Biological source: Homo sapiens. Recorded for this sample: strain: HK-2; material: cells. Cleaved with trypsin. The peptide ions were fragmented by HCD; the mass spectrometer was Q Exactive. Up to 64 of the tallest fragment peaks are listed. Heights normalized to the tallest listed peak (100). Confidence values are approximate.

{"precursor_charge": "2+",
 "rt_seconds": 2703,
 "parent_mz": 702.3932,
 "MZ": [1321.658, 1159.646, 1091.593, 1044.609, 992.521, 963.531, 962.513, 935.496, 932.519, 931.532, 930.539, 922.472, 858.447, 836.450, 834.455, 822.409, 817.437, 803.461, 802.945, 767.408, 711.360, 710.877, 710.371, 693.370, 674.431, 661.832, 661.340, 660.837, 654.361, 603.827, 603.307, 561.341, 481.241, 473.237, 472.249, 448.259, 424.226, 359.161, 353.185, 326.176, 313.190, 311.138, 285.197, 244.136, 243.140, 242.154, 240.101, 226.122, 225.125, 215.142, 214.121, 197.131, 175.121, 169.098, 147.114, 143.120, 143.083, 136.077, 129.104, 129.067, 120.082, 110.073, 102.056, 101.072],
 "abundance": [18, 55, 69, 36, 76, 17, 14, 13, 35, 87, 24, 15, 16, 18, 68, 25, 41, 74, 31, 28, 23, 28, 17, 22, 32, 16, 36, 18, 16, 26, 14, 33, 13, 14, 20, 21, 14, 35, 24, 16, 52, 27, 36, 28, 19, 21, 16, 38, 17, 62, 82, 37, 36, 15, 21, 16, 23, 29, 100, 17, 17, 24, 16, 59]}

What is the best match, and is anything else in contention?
{"AAAVVGINSETIMK": "confident"}

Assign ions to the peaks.
102.06 → imm(E)
129.10 → y1-H2O+
143.08 → b2+
147.11 → y1+
214.12 → b3+
285.20 → a4+
313.19 → b4+
822.41 → y7+
935.50 → y8+
992.52 → y9+
1091.59 → y10+

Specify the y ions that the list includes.
y1, y7, y8, y9 and y10.